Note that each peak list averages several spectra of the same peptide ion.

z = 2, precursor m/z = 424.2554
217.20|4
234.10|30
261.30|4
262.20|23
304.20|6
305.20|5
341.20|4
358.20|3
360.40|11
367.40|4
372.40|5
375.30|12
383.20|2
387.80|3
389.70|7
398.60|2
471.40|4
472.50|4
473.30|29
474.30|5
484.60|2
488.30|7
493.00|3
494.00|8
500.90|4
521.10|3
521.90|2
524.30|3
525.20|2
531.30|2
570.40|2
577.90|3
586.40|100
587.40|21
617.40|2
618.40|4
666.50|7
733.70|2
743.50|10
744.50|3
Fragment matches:
ion	m/z
y2	261.30
y3	360.40
y4	473.30
y5	586.40
b2	262.20
b3	375.30
b4	488.30
b3-NH3	358.20
b4-NH3	471.40
b5-NH3	570.40
a2	234.10
y4 isotope	474.30
Potential peptides: {"NFLLVNK": "firm"}
Monoisotopic mass: 846.4963 Da
Bonds covered: 4 of 6
Source protein: Large subunit GTPase 1 (lsg1, Q10190)
Protein's organism: Schizosaccharomyces pombe

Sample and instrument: Sample source (organism): Schizosaccharomyces pombe. Peptide fragmentation: CID. Fragment masses are of low resolution, good to about 0.5 m/z.